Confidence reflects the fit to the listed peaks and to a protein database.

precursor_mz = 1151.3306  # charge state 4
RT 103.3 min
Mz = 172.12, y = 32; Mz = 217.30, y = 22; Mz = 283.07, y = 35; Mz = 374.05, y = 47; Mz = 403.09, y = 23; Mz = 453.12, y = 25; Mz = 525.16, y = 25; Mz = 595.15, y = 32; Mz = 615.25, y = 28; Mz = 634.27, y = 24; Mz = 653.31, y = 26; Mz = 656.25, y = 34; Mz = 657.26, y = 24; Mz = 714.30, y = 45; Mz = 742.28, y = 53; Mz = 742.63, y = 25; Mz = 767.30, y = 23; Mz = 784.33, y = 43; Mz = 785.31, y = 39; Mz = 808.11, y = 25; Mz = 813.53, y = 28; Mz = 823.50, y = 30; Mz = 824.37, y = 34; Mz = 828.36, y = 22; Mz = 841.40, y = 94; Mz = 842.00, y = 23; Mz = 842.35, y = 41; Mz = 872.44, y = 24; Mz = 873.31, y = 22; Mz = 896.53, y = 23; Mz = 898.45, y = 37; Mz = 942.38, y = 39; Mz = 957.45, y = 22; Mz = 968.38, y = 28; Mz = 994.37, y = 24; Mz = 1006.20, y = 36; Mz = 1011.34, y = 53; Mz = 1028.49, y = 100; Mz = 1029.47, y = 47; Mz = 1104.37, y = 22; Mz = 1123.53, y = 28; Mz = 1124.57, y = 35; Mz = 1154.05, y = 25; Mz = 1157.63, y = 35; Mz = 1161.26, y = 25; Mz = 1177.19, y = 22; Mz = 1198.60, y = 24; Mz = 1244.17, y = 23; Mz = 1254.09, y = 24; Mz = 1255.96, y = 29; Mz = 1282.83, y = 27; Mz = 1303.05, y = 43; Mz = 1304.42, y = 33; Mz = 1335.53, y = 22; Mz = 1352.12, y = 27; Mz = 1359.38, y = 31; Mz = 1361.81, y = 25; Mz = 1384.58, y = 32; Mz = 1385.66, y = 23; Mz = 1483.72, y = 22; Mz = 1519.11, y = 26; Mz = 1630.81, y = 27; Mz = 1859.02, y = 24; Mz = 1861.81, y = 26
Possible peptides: {"LH(cam)TDAFVPGQPFELQFLVLENEYQVFVNNKPIC(cam)QFAHR": "very weak, 25%", "(cam)-LHTDAFVPGQPFELQFLVLENEYQVFVNNKPIC(cam)QFAHR": "very weak, 5%", "LHTD(cam)AFVPGQPFELQFLVLENEYQVFVNNKPIC(cam)QFAHR": "very weak, 5%"}
Same sequence; the site is what is uncertain.
Precursor neutral mass: 4601.293 Da
Annotated peaks for the first candidate:
Mz = 172.12, y = 32, annotation = ?; Mz = 217.30, y = 22, annotation = ?; Mz = 283.07, y = 35, annotation = ?; Mz = 374.05, y = 47, annotation = ?; Mz = 403.09, y = 23, annotation = ?; Mz = 453.12, y = 25, annotation = ?; Mz = 525.16, y = 25, annotation = ?; Mz = 595.15, y = 32, annotation = b5; Mz = 615.25, y = 28, annotation = ?; Mz = 634.27, y = 24, annotation = ?; Mz = 653.31, y = 26, annotation = ?; Mz = 656.25, y = 34, annotation = ?; Mz = 657.26, y = 24, annotation = ?; Mz = 714.30, y = 45, annotation = a6; Mz = 742.28, y = 53, annotation = b6; Mz = 742.63, y = 25, annotation = y12^2; Mz = 767.30, y = 23, annotation = ?; Mz = 784.33, y = 43, annotation = ?; Mz = 785.31, y = 39, annotation = ?; Mz = 808.11, y = 25, annotation = ?; Mz = 813.53, y = 28, annotation = ?; Mz = 823.50, y = 30, annotation = ?; Mz = 824.37, y = 34, annotation = ?; Mz = 828.36, y = 22, annotation = ?; Mz = 841.40, y = 94, annotation = b7; Mz = 842.00, y = 23, annotation = ?; Mz = 842.35, y = 41, annotation = ?; Mz = 872.44, y = 24, annotation = ?; Mz = 873.31, y = 22, annotation = ?; Mz = 896.53, y = 23, annotation = ?; Mz = 898.45, y = 37, annotation = ?; Mz = 942.38, y = 39, annotation = ?; Mz = 957.45, y = 22, annotation = ?; Mz = 968.38, y = 28, annotation = ?; Mz = 994.37, y = 24, annotation = ?; Mz = 1006.20, y = 36, annotation = ?; Mz = 1011.34, y = 53, annotation = ?; Mz = 1028.49, y = 100, annotation = y8; Mz = 1029.47, y = 47, annotation = y8+i; Mz = 1104.37, y = 22, annotation = ?; Mz = 1123.53, y = 28, annotation = b10; Mz = 1124.57, y = 35, annotation = ?; Mz = 1154.05, y = 25, annotation = ?; Mz = 1157.63, y = 35, annotation = ?; Mz = 1161.26, y = 25, annotation = b20-H2O^2; Mz = 1177.19, y = 22, annotation = ?; Mz = 1198.60, y = 24, annotation = ?; Mz = 1244.17, y = 23, annotation = ?; Mz = 1254.09, y = 24, annotation = y20^2; Mz = 1255.96, y = 29, annotation = ?; Mz = 1282.83, y = 27, annotation = b22-H2O^2; Mz = 1303.05, y = 43, annotation = y21^2; Mz = 1304.42, y = 33, annotation = ?; Mz = 1335.53, y = 22, annotation = ?; Mz = 1352.12, y = 27, annotation = ?; Mz = 1359.38, y = 31, annotation = y22^2; Mz = 1361.81, y = 25, annotation = ?; Mz = 1384.58, y = 32, annotation = y11; Mz = 1385.66, y = 23, annotation = y11+i; Mz = 1483.72, y = 22, annotation = y12; Mz = 1519.11, y = 26, annotation = ?; Mz = 1630.81, y = 27, annotation = y13; Mz = 1859.02, y = 24, annotation = ?; Mz = 1861.81, y = 26, annotation = ?

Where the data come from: Enzyme: trypsin. Which fragmentation method? HCD. Fragment tolerance: 0.5 m/z.